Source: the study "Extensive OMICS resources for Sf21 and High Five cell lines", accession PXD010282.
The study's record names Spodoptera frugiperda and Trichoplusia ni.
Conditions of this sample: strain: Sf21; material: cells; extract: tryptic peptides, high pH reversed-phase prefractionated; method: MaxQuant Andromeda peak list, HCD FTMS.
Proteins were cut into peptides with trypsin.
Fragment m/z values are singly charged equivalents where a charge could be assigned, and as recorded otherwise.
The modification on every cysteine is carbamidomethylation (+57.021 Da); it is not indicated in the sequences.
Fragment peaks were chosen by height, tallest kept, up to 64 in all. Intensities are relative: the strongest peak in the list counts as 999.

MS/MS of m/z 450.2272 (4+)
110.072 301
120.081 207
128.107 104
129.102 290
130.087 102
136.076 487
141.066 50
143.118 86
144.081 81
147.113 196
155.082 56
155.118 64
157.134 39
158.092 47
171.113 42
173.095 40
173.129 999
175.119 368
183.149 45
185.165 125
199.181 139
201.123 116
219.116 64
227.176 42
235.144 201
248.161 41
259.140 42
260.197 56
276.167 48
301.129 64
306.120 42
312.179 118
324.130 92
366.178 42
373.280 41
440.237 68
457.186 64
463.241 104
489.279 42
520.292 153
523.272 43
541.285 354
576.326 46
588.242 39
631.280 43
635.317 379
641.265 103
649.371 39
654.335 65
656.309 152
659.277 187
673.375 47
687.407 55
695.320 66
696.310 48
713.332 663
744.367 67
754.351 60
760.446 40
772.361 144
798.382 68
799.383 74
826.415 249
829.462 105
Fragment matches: 175.12: y1 | 312.18: y2 | 440.24: y3 | 541.29: y4 | 656.31: y5 | 713.33: y6 | 826.42: y7 | 799.38: y14^2 | 201.12: b2 | 158.09: y1-NH3 | 523.27: y4-H2O | 695.32: y6-H2O | 696.31: y6-NH3 | 173.13: a2 | 143.12: internal LG-CO | 171.11: internal LG | 199.18: internal LL-CO | 227.18: internal LL | 301.13: internal HY | 306.12: internal GEH-H2O | 324.13: internal GEH | 110.07: immonium H | 136.08: immonium Y
Candidates, best first:
1) TVGEHYTALLGDTQHR (high, 99%)
Precursor mass error: -0.5 ppm | Intensity explained: 55% | Backbone bonds with an ion: 8 of 15 | Neutral mass: 1796.880 Da | Order not shown by the fragments: T1-V2, G3-L9